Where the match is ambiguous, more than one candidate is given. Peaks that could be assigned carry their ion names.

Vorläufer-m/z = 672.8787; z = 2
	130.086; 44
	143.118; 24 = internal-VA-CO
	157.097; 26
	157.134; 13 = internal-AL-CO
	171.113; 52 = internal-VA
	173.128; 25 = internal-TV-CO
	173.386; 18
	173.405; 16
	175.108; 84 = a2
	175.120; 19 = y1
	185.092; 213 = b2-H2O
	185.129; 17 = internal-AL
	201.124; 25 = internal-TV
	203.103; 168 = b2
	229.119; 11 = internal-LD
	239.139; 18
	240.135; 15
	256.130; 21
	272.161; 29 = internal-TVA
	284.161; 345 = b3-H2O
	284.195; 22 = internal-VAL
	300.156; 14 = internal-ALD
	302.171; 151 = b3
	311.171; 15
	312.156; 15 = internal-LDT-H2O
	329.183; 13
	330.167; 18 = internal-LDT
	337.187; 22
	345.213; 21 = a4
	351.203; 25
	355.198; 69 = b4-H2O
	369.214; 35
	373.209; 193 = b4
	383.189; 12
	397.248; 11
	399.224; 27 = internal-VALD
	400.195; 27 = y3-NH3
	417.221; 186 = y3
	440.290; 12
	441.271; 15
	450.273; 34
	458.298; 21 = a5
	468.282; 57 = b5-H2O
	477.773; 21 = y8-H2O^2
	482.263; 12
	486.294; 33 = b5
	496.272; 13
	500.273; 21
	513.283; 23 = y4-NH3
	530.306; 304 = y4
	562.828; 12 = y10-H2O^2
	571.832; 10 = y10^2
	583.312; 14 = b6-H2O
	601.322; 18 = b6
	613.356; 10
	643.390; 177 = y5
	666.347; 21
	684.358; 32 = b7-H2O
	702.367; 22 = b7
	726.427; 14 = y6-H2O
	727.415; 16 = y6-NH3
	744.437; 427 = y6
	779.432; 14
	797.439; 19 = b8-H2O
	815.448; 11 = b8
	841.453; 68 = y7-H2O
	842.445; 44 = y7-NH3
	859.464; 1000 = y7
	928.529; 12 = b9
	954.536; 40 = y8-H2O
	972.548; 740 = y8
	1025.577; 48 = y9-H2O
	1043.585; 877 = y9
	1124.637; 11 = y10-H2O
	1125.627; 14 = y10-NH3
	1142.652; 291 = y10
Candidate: TTVALDTIINQR
Match probability: 0.99
Modifications: none
Monoisotopic mass: 1343.7409 Da
Share of listed intensity explained: 93%
Bonds covered: 9 of 11
Protein's organism: Ferrimicrobium acidiphilum

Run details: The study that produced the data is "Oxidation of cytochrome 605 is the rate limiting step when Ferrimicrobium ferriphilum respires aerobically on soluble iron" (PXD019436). The sample was sourced from Ferrimicrobium acidiphilum DSM 19497. Recorded for this sample: run type: fraction series; strain: DSM 19497; material: cells; fraction: basic reverse phase fraction 11. Digestion protease: trypsin. Instrument and fragmentation method: Orbitrap Fusion, HCD.